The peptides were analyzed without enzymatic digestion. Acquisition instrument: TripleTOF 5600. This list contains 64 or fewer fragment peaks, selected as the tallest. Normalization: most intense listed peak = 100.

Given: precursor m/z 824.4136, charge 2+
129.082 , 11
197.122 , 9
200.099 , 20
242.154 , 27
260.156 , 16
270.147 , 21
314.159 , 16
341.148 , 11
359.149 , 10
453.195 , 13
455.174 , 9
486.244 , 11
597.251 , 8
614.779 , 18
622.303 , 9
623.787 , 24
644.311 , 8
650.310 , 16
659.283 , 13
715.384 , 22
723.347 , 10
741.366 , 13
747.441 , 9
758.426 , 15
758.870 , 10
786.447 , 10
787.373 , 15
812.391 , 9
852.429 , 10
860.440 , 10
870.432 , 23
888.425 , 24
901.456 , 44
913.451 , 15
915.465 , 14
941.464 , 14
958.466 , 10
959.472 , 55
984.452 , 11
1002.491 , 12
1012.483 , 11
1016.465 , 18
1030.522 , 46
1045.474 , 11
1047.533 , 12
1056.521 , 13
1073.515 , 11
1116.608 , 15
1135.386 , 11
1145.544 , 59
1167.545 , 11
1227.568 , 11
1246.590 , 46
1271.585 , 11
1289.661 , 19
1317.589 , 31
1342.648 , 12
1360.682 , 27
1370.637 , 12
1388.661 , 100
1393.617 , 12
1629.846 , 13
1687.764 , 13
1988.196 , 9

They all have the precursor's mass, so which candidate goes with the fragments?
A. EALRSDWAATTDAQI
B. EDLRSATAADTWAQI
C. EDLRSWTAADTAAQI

C

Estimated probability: 99%
Assignments: 242.154 [y2-H2O] | 260.156 [y2] | 314.159 [y3-NH3] | 486.244 [y5-NH3] | 614.779 [b11-H2O 2+] | 623.787 [b11 2+] | 650.310 [b12-H2O 2+] | 659.283 [b12 2+] | 758.870 [b14 2+] | 787.373 [b6] | 860.440 [a7] | 870.432 [b7-H2O] | 888.425 [b7] | 941.464 [b8-H2O] | 959.472 [b8] | 1012.483 [b9-H2O] | 1030.522 [b9] | 1047.533 [y10] | 1145.544 [b10] | 1246.590 [b11] | 1317.589 [b12] | 1360.682 [a13] | 1370.637 [b13-H2O] | 1388.661 [b13]